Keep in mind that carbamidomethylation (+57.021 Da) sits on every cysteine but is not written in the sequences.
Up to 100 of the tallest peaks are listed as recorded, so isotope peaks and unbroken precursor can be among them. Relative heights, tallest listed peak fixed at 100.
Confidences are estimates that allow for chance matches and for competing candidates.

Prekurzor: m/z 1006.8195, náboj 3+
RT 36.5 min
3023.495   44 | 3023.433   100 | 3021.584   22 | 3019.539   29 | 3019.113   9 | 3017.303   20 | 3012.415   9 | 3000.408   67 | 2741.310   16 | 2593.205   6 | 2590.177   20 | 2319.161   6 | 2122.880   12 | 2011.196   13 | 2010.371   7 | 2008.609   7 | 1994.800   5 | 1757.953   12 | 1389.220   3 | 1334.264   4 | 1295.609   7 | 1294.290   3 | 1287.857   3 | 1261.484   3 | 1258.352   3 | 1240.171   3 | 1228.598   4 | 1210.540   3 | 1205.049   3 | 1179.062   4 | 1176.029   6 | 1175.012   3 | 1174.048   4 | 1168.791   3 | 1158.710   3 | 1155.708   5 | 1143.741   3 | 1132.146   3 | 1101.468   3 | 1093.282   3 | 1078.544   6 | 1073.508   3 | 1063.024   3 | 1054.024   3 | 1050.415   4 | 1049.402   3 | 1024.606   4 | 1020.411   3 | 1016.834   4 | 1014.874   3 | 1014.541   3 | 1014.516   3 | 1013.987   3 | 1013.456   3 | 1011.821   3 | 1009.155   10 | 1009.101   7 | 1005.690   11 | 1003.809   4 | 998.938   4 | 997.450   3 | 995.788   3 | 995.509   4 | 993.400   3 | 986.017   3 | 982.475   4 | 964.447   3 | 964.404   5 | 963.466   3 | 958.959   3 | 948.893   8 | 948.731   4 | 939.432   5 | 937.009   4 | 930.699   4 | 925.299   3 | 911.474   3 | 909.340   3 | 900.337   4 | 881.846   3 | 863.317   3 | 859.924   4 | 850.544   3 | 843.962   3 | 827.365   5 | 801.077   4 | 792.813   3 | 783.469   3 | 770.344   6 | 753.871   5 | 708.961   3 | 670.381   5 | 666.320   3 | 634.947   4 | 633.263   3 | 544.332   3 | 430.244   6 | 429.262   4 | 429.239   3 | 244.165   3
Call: NYGNNHYEGPDAMHGTHVAGIIAGLPQGK [almost certain, 99%]
Modifications: none
Formula: C131H196N40O41S
Calculated mass: 3017.4202 Da
Mass error: +5.4 ppm
Explained intensity: 17%
Cleavages seen: 14 of 28
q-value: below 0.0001
Stretches of unproven order: N1-Y2, G3-N5, E8-G9, M13-V18, A19-G20, G24-L25, P26-K29
Peak identities:
429.239 → y4
670.381 → y7 +AGL
783.469 → y8 +I
1024.606 → y11 +AGI
843.962 → y17^2
1757.953 → y18 +A
937.009 → y19^2 +D
1078.544 → y22^2 +EGP
2319.161 → y23 +Y
1228.598 → y24^2 +H
2741.310 → y27 +GNN
1049.402 → b9
1261.484 → b11 +PD
1994.800 → b18
2122.880 → b20 +AG
1175.012 → b22^2 +II
1210.540 → b23^2 +A
2590.177 → b25 +GL
1295.609 → b25^2

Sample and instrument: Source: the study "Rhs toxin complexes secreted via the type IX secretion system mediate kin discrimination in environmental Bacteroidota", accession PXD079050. The material is from Chryseobacterium nematophagum. Conditions of this sample: material: culture supernatant (secreted proteins); time: overnight culture; extract: TCA precipitation. Cleavage enzyme: trypsin. Instrument = timsTOF HT.